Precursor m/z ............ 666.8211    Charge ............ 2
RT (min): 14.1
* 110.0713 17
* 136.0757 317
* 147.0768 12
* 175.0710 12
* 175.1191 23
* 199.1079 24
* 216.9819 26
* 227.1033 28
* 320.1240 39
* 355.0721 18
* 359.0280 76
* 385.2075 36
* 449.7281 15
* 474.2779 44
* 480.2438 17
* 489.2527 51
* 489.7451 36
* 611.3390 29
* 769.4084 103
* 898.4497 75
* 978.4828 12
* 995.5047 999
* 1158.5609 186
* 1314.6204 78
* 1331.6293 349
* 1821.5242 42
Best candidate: SSYPETGHGKNR
How sure: 99%
Mods: none
Calculated mass: 1331.6218 Da
Matched intensity: 77%
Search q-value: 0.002
Order taken from the database: T6-G7, G9-N11
Assignments:
ion	m/z
y(1)	175.1191
y(4)	474.2779
y(5)	611.3390
y(7)	769.4084
y(7)^2	385.2075
y(8)	898.4497
y(8)^2	449.7281
y(9)	995.5047
y(10)	1158.5609
b(2)	175.0710
y(9)-17	978.4828
y(9)-18^2	489.2527
y(9)-17^2	489.7451
b(3)-18	320.1240
a(2)	147.0768
int PE-28	199.1079
int PE	227.1033
imm H	110.0713
imm Y	136.0757

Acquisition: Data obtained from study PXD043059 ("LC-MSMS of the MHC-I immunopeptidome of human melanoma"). This one is from Homo sapiens. Sample details: extract: MHC class I immunoprecipitated peptides. The peptides were measured without protease digestion. Tandem mass spectra were obtained on orbitrap.